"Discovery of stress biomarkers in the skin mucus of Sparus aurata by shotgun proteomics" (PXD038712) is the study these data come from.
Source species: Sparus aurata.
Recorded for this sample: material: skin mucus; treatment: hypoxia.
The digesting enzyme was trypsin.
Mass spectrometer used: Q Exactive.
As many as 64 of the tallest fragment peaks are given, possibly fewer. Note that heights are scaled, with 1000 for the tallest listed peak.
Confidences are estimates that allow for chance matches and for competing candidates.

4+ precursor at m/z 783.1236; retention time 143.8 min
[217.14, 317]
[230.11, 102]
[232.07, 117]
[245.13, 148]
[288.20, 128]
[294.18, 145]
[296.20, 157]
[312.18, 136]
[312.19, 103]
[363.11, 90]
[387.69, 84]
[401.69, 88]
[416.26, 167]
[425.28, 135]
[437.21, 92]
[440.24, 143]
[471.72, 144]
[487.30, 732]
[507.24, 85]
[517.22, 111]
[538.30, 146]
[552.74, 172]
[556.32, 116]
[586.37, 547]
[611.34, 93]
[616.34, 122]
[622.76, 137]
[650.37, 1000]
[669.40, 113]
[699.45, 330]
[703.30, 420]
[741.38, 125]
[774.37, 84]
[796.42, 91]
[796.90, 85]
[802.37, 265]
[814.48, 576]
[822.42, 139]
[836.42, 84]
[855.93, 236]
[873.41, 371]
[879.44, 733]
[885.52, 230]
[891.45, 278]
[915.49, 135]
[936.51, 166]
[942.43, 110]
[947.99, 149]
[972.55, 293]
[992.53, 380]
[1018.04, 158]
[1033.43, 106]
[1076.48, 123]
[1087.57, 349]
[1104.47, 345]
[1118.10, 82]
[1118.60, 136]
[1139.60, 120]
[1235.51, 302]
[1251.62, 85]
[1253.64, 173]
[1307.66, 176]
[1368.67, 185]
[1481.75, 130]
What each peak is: y2 +HR 312.18, y3 +Q 440.24, y5 +PI 650.37, y7 +GD 822.42, y8 +G 879.44, y9 +L 992.53, y10 +F 1139.60, y11 +N 1253.64, y12 +D 1368.67, y13 +L 1481.75, y13++ 741.38, y15++ +TQ 855.93, y16++ +A 891.45, y17++ +L 947.99, b6 703.30, b7 +V 802.37, b7++ 401.69, b8 +A 873.41, b8++ 437.21, b9 +C[Carbamidomethyl] 1033.43, b9++ 517.22, b10 +A 1104.47, b10++ 552.74, b11 +M 1235.51, y14-NH3++ 796.90, a7 774.37, a10 1076.48, int TQ 230.11, int AC[Carbamidomethyl] 232.07, int C[Carbamidomethyl]AM 363.11
Assignment: SSRDEQVAC[Carbamidomethyl]AMLATQLDNFLGGDPIQHR, 0.99
Chemical formula: C130H209N41O45S2
Precursor mass error: -3.7 ppm
Backbone bonds with an ion: 18 of 27
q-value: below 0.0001
Protein's organism: Sparus aurata
Stretches of unproven order: S1-Q6, T14-Q15, G22-D23, P24-I25, H27-R28
Further peaks fit a co-eluting peptide: MLPTIIADNAGYDSADLVAQLR (3+), giving b2 245.13, y2 288.20, y3 416.26, y4 487.30, b5 556.32, y5 586.37, b6 669.40, y6 699.45, y7 814.48, y8 885.52, y9 972.55, y10 1087.57, y12 1307.66